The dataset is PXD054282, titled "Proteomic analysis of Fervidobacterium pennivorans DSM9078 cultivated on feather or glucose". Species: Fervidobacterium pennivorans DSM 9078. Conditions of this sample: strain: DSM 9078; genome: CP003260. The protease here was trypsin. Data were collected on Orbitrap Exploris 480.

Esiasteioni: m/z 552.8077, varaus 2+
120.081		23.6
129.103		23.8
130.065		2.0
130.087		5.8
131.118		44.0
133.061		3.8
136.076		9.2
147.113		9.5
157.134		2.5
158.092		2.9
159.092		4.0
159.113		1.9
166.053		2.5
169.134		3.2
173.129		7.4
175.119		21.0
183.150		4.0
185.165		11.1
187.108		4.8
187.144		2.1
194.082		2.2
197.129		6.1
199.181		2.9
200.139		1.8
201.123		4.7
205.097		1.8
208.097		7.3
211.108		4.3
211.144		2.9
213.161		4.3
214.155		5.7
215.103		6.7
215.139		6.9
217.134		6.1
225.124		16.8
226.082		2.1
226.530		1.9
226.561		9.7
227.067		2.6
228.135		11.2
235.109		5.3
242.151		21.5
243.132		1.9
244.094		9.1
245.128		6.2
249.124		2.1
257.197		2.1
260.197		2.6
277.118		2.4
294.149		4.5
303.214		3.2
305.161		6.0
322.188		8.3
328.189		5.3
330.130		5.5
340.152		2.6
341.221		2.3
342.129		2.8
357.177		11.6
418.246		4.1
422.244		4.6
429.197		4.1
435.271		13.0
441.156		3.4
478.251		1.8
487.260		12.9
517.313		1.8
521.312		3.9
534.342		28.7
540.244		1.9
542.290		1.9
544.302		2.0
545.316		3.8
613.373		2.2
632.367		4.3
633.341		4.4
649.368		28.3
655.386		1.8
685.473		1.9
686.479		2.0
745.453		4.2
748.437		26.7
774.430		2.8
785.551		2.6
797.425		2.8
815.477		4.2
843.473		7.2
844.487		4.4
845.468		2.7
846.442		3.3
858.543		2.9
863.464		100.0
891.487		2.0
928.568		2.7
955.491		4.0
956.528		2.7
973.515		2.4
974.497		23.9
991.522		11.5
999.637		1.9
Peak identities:
175.119: y1
322.188: y2
435.271: y3
534.342: y4
649.368: y5
748.437: y6
863.464: y7
991.522: y8
242.151: b2
357.177: b3
158.092: y1-NH3
305.161: y2-NH3
418.246: y3-NH3
517.313: y4-NH3
846.442: y7-NH3
973.515: y8-H2O
974.497: y8-NH3
487.260: y8-H2O^2
225.124: b2-NH3
340.152: b3-NH3
214.155: a2
185.165: int VL-CO
187.108: int DV-CO
213.161: int VL
215.103: int DV
244.094: int QD
328.189: int DVL
330.130: int DVD
429.197: int DVDV
120.081: imm F
Candidates, best first:
1. LQDVDVLFR | 99%
Modified residues: none
Chemical formula: C50H81N13O15
Calculated monoisotopic mass: 1103.5975 Da
Precursor error: +3.0 ppm
Matched intensity: 57%
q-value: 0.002
Source protein: FAD binding protein (Ferpe_1015, H9UC81)
Organism: Fervidobacterium pennivorans
Observed mass: 1103.601 Da
Residues whose order the peaks leave open: none